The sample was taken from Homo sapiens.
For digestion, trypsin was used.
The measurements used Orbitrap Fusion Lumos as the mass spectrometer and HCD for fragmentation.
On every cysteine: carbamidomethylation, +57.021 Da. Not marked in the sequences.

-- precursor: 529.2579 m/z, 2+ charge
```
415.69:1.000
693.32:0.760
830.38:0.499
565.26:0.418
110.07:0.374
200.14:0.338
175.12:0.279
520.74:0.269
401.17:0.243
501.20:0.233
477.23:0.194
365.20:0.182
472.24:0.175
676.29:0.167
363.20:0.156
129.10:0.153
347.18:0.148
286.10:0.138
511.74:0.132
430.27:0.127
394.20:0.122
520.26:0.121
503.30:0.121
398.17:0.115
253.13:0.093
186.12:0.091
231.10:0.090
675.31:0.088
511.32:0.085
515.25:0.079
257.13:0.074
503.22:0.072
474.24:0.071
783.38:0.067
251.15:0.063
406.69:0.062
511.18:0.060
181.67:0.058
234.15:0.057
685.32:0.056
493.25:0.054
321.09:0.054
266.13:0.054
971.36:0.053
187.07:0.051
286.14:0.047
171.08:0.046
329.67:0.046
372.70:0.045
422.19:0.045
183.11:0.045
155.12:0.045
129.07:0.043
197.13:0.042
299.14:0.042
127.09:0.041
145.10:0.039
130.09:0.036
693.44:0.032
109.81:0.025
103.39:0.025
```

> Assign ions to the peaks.
ion	m/z
y1	175.12
y3	363.20
y5	565.26
y6	693.32
y7	830.38
y7(2+)	415.69
y8(2+)	472.24
b3	365.20
b4	493.25
y6-H2O	675.31
y6-NH3	676.29
y7-H2O(2+)	406.69
b3-H2O	347.18
a2	200.14
prec-NH3(2+)	520.74
internal LH	251.15
internal HQ	266.13
imm. H	110.07

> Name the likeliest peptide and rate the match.
NLHQSN[Deamidated]TSR
Confidence in the match: 0.98